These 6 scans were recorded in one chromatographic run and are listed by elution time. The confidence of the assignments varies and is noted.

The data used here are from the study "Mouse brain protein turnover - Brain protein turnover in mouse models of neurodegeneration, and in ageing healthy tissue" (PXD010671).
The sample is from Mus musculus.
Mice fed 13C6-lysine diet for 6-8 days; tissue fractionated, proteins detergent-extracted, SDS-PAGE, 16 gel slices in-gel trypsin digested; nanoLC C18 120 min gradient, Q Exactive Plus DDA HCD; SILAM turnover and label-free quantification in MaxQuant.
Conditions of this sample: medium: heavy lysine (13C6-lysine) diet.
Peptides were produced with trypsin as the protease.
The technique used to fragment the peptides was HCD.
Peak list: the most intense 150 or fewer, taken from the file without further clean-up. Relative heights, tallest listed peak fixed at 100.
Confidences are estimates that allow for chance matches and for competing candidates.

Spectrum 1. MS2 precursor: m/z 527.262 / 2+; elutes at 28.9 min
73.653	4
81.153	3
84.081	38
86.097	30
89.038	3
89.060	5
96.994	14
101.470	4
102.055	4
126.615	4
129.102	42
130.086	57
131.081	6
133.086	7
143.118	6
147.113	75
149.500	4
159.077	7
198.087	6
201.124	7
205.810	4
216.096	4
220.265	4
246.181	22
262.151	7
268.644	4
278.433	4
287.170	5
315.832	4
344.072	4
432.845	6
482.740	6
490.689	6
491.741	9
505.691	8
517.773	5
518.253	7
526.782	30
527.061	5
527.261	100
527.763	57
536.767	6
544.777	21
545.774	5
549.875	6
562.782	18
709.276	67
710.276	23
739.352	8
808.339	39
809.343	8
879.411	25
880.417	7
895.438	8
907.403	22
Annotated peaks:
ion	m/z
y1 +K	147.113
y2 +V	246.181
y7	739.352
y9 +GV	895.438
y10 2+ +S	491.741
b2 +AS	159.077
b3 +G	216.096
b8	709.276
b9 +V	808.339
b10 +V	907.403
y1-H2O	129.102
y1-NH3	130.086
y10-H2O 2+	482.740
b3-H2O	198.087
a2	131.081
a10	879.411
precursor-H2O 2+	518.253
precursor 2+	527.261
immonium K-NH3	84.081
precursor 2+ isotope	527.763
b8 isotope	710.276
b9 isotope	809.343
a10 isotope	880.417
Match: ASGVEGADVVK + a sodium ion in place of a proton (+21.982 Da) (site open) (prob. 0.90)

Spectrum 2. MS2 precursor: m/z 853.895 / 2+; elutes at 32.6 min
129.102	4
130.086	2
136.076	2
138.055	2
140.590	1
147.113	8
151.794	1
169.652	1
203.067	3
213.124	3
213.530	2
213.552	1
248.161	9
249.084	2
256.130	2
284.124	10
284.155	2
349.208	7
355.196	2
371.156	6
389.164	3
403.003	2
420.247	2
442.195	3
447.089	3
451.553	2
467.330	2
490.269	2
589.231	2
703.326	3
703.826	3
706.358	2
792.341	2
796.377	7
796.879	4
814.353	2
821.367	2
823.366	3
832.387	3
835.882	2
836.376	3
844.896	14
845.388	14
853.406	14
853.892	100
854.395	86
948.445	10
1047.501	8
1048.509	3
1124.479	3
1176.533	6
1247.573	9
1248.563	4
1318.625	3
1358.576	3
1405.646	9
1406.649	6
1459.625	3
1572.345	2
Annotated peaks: no ion series assigned
Match: not identified

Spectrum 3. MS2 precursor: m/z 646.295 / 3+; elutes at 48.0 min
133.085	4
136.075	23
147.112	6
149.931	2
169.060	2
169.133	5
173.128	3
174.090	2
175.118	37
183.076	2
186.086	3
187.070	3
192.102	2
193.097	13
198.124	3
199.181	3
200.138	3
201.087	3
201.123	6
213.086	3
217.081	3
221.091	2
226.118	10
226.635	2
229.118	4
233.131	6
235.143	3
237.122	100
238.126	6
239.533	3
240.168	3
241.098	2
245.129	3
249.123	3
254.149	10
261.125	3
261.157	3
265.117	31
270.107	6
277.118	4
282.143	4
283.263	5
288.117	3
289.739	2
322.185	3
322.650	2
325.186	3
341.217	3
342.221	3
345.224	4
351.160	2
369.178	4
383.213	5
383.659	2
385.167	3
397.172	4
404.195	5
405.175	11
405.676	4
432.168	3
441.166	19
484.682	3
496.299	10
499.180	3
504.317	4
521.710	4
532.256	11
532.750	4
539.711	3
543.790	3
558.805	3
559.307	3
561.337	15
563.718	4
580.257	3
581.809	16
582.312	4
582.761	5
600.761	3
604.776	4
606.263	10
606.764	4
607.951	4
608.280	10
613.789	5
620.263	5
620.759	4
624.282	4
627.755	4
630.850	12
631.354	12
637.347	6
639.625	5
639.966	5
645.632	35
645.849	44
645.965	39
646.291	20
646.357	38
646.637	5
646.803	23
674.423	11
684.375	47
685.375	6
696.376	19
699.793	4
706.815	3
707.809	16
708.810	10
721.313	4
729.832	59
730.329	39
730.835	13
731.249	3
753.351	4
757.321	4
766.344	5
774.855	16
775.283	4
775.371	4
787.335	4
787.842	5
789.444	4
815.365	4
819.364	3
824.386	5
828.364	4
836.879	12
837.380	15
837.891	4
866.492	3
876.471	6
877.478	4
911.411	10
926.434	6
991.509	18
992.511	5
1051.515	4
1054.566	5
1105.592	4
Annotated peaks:
ion	m/z
y1 +R	175.118
y3 +AV	345.224
y6 +PNQ	684.375
y12 2+	729.832
y14 2+ +VD	836.879
b2 +TY	265.117
b7	824.386
y12-NH3 2+	721.313
y14-NH3 2+	828.364
a2	237.122
precursor 3+	646.291
internal PFTYE[+21.9819]D	775.283
immonium Y	136.075
a2 isotope	238.126
y6 isotope	685.375
y12 2+ isotope	730.329
y12 2+ 2nd isotope	730.835
y14 2+ isotope	837.380
Match: TYVDPFTYEDPNQAVR, carrying a sodium ion in place of a proton (+21.982 Da) at an undetermined site (prob. 0.40); or something unlisted (prob. 0.60)

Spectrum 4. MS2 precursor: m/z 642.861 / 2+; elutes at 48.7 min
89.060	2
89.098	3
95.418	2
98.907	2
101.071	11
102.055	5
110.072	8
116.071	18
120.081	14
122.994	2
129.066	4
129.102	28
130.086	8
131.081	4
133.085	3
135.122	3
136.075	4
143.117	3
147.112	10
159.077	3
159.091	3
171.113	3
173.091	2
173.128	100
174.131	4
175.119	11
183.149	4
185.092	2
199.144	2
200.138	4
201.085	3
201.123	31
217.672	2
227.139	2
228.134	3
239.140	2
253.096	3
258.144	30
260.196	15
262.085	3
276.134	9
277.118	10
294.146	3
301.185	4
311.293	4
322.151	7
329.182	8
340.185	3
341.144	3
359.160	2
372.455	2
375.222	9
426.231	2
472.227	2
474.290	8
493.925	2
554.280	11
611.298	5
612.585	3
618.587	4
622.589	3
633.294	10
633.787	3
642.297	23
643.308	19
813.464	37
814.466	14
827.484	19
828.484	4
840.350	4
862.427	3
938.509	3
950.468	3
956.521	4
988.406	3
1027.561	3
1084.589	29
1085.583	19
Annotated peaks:
ion	m/z
y1 +K	147.112
y2 +L	260.196
y3 +D	375.222
y4 +V	474.290
y7 +PLE	813.464
y8 +E[+14.0157]	956.521
y9 +A	1027.561
y10 +G	1084.589
b2 +SL	201.123
b3 +G	258.144
b4 +A	329.182
y1-H2O	129.102
y1-NH3	130.086
y8-H2O	938.509
a2	173.128
a4	301.185
internal GA-CO	101.071
internal GA	129.066
internal LG-CO	143.117
internal LG	171.113
internal PLE	340.185
internal PLEVD	554.280
immonium E	102.055
a2 isotope	174.131
y7 isotope	814.466
y10 isotope	1085.583
Match: SLGAE[+14.0157]PLEVDLK (prob. 0.65); or SLGAEPLE[+14.0157]VDLK (prob. 0.20)
These differ only in where the modification sits.

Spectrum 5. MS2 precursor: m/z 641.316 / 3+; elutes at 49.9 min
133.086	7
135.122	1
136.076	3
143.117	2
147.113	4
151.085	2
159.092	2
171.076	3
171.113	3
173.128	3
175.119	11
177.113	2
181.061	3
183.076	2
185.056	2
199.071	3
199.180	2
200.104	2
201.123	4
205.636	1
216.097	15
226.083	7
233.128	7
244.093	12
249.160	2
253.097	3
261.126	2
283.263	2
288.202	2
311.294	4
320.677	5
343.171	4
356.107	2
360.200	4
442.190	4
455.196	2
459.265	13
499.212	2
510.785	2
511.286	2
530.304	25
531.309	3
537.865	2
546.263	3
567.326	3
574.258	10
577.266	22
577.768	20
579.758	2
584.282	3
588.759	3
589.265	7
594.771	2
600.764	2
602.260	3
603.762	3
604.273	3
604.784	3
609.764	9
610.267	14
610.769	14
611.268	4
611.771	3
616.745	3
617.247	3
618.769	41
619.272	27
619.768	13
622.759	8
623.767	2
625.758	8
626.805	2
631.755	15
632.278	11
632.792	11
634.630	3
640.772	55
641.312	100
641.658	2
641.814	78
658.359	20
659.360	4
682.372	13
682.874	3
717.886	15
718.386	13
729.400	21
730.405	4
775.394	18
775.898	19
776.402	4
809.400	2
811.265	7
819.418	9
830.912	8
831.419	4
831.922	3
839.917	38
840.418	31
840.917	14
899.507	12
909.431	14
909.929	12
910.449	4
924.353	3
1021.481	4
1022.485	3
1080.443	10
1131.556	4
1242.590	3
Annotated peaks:
ion	m/z
y1 +R	175.119
y3 +NA	360.200
y4 +V	459.265
y5 +A	530.304
y6 +Q	658.359
y7 +A	729.400
y9 +GL	899.507
y13 2+	682.372
y14 2+ +A	717.886
y15 2+ +D	775.394
y16 2+ +E	839.917
b2 +NE	244.093
b7	811.265
b8 +L	924.353
b10 +VG	1080.443
y3-NH3	343.171
y16-H2O 2+	830.912
b2-H2O	226.083
b3-NH3	356.107
a2	216.097
precursor 3+	641.312
internal GL-CO	143.117
internal GL	171.113
internal AQ	200.104
y5 isotope	531.309
y6 isotope	659.360
y13 2+ isotope	682.874
y14 2+ isotope	718.386
y7 isotope	730.405
y15 2+ isotope	775.898
y15 2+ 2nd isotope	776.402
y16-H2O 2+ isotope	831.419
y16-H2O 2+ 2nd isotope	831.922
y16 2+ isotope	840.418
y16 2+ 2nd isotope	840.917
Match: NEEDATELVGLAQAVNAR plus a sodium ion in place of a proton (+21.982 Da), site not determined (prob. 0.90)

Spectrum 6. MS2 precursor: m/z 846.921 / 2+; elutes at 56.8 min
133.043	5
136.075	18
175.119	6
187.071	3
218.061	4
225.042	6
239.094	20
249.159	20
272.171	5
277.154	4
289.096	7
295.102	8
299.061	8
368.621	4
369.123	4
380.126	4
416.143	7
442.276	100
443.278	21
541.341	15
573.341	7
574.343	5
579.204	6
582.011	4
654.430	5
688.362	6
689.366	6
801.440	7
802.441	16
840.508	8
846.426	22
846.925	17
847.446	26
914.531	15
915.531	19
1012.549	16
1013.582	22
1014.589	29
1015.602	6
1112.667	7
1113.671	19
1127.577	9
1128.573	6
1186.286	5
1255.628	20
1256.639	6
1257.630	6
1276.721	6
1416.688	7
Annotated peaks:
ion	m/z
y1 +R	175.119
y4 +PLG	442.276
y5 +V	541.341
y6 +L	654.430
y7 +W	840.508
y9 +GD	1012.549
y10 +D	1127.577
y12 +GA	1255.628
b2 +LY	277.154
a2	249.159
internal AD	187.071
internal C[+57.0215]G	218.061
internal C[+57.0215]GA	289.096
immonium C(cam)	133.043
immonium Y	136.075
y4 isotope	443.278
y10 isotope	1128.573
y12 isotope	1256.639
Match: LYC[+57.0215]GADGDWLVPLGR isolated at M+1 (prob. 0.99)
Cleavages seen: 9 of 14
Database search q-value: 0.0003